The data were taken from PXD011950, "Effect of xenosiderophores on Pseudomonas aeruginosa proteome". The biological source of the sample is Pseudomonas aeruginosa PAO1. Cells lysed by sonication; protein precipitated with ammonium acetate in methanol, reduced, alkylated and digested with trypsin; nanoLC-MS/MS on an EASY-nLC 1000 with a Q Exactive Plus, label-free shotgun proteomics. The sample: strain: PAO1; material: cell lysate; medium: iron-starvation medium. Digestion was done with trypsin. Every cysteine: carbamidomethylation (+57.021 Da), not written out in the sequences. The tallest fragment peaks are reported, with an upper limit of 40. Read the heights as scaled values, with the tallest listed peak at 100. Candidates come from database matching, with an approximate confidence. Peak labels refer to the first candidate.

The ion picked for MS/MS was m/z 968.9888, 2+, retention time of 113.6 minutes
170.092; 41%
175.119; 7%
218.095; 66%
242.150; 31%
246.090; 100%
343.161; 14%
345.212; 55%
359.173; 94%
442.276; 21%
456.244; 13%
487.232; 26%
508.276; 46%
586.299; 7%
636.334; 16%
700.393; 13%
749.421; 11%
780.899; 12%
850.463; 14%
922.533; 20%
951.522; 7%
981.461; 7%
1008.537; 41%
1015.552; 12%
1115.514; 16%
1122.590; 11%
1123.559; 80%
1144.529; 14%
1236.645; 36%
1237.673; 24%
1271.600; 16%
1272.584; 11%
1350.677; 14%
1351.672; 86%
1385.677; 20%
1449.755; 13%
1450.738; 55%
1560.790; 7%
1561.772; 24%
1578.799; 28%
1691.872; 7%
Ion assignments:
y3: 345.212
y4: 508.276
y5: 636.334
y6: 749.421
y7: 850.463
y8: 951.522
y9: 1008.537
y10: 1123.559
y11: 1236.645
y12: 1351.672
y13: 1450.738
y14: 1578.799
y15: 1691.872
b2: 246.090
b3: 359.173
b4: 487.232
b5: 586.299
y14-H2O: 1560.790
y14-NH3: 1561.772
y14-H2O 2+: 780.899
a2: 218.095
int. IQ: 242.150
int. QVD: 343.161
int. IQVD: 456.244
Interpretation: NMIQVDLN(deam)GTTLQYPTK, near certain
PTMs: deamidation on N8
Bond coverage: 13 of 16
Protein's organism: Pseudomonas aeruginosa
Neutral mass: 1935.963 Da